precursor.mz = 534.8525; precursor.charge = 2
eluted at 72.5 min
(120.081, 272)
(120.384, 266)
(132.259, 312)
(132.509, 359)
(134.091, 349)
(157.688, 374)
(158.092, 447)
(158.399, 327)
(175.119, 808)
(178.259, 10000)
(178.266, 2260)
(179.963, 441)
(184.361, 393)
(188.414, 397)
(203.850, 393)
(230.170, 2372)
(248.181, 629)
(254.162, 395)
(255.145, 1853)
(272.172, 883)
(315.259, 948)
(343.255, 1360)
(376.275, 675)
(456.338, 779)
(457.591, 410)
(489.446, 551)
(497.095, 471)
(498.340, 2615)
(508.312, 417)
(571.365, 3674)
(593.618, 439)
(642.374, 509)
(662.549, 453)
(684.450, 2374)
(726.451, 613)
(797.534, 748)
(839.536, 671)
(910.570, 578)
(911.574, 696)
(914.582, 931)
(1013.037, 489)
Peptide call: [+229.1629]-LLDLIPR [favoured, 70%]; [+229.1629]-ILDLLPR [outside chance, 15%]; [+229.1629]-ILDILPR [outside chance, 15%]
Precursor neutral mass: 1067.690 Da
Fragment ions for the leading candidate: 158.09 (y1-NH3); 175.12 (y1); 230.17 (cleaved tag); 254.16 (y2-H2O); 255.15 (y2-NH3); 272.17 (y2); 315.26 (a1); 343.26 (b1); 456.34 (b2); 498.34 (y4); 571.37 (b3); 684.45 (b4); 726.45 (y6); 797.53 (b5)

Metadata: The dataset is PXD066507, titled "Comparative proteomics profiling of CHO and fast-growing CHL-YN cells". The analysed material came from Cricetulus griseus. Experimental condition: tmt channels: CHO-K1-IgG cells, CHL-YN-IgG cells, lung tissue (triplicates); fraction: 23. The digest was prepared with trypsin. How were the spectra acquired? On Orbitrap Fusion Lumos, using HCD.